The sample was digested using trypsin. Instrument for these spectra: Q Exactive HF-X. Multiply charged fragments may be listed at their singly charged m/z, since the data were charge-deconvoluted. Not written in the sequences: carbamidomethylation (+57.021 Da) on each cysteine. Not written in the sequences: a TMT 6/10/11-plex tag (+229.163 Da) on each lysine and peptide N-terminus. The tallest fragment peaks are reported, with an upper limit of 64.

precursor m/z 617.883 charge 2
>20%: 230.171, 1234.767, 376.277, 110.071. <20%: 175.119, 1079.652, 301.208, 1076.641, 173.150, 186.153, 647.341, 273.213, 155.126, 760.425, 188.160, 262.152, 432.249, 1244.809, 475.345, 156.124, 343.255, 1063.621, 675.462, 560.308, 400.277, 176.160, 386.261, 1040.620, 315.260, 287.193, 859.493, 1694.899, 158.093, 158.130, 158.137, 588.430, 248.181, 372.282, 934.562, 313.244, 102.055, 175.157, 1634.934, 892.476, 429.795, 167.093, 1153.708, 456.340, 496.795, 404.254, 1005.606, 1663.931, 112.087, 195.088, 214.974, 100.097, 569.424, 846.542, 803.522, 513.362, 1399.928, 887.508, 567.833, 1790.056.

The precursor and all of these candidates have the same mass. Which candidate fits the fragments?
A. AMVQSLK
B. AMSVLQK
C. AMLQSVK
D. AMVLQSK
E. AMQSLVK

Result: E, AMQSLVK.

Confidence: very high
Fragment ions: y1 at 376.277, y2 at 475.345, y3 at 588.430, y4 at 675.462, y5 at 803.522, y6 at 934.562, b1 at 301.208, b2 at 432.249, b3 at 560.308, b4 at 647.341, b5 at 760.425, b6 at 859.493, a1 at 273.213, a2 at 404.254, prec at 1234.767, whole tag at 230.171